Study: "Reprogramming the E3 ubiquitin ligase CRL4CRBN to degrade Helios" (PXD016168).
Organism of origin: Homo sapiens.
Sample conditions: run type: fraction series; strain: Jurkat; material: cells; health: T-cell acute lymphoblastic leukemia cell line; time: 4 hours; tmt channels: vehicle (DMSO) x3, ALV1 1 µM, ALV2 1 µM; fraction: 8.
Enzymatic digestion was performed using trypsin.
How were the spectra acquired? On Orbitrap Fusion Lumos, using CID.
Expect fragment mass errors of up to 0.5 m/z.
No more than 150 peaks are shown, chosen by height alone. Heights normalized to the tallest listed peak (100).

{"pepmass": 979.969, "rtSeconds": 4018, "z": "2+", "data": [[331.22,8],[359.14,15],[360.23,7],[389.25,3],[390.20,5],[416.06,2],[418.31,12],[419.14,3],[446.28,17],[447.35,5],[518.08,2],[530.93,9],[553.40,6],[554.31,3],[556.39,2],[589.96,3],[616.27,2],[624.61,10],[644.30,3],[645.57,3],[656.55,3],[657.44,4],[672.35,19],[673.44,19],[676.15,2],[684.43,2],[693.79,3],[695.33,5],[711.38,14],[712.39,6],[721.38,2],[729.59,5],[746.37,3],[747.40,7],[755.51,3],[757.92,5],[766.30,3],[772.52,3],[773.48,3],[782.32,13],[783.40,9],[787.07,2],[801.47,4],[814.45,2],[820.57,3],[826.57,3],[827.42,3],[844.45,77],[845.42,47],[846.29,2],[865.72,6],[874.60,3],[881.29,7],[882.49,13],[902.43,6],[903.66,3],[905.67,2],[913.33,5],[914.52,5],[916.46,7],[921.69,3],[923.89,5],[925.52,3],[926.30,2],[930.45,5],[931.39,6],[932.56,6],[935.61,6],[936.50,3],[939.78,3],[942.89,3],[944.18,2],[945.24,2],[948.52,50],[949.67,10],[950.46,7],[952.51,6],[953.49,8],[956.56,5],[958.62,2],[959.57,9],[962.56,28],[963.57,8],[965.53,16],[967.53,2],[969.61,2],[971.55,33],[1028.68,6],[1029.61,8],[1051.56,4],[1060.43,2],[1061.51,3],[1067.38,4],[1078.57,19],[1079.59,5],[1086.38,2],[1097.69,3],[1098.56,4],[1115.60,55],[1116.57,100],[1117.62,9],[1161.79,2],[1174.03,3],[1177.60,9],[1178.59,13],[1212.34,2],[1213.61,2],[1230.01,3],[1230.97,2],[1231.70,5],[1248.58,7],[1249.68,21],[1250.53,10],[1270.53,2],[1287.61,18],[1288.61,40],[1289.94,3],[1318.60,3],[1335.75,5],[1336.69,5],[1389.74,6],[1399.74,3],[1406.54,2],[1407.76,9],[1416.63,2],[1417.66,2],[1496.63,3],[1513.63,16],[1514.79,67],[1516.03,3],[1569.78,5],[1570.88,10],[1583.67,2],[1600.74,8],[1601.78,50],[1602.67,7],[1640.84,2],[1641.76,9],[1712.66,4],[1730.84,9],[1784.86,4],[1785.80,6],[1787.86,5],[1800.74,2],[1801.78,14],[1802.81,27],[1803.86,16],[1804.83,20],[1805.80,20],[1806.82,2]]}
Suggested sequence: (+229.16)-ESPEGDSFVASAYASGR [99%]
Theoretical neutral mass: 1957.9220 Da; Backbone bonds with an ion: 14 of 16; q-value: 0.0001; Protein match: Protein naked cuticle homolog 2 (NKD2, Q969F2); Protein's organism: Homo sapiens; Neutral mass: 1957.923 Da; Order not fixed by the main ion series: G5-D6, S15-G16
Labelled peaks: 390.20 -> y_4, 553.40 -> y_5, 782.32 -> y_8, 1115.60 -> y_11, 1287.61 -> y_13, 1416.63 -> y_14, 1513.63 -> y_15, 1600.74 -> y_16, 359.14 -> b_1, 446.28 -> b_2, 672.35 -> b_4, 844.45 -> b_6, 931.39 -> b_7, 1078.57 -> b_8, 1177.60 -> b_9, 1248.58 -> b_10, 1335.75 -> b_11, 1569.78 -> b_13, 1640.84 -> b_14, 1784.86 -> b_16, 1098.56 -> y_11-NH3, 1213.61 -> y_12-NH3, 1060.43 -> b_8-H2O, 331.22 -> a_1, 418.31 -> a_2, 711.38 -> y_7 or b_5-H2O, 447.35 -> b_2 iso1, 845.42 -> b_6 iso1, 1079.59 -> b_8 iso1